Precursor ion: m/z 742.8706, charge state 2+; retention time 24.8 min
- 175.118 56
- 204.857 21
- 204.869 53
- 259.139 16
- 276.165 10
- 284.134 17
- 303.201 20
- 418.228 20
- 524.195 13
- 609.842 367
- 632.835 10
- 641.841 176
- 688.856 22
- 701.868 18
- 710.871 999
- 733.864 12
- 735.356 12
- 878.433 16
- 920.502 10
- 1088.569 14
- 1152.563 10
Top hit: SDIGEVILVGGM(+15.99)TR + a sodium ion in place of a proton (+21.982 Da) (site open)
Confidence: 40%
Observed mass: 1483.727 Da
Fragment assignments: 175.118 = y1, 259.139 = y2-NH3, 276.165 = y2, 524.195 = b5, 609.842 = y12-CH4SO++, 632.835 = y12-H2O++, 641.841 = y12++, 710.871 = precursor-CH4SO++, 733.864 = precursor-H2O++, 1152.563 = y11-NH3

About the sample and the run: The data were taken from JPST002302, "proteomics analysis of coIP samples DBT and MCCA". The analysed material came from Mus musculus. Conditions of this sample: genotype: wild type; treatment: anti-DBT antibody pull-down. For digestion, trypsin was used. MS instrument: Q Exactive | fragmentation: HCD.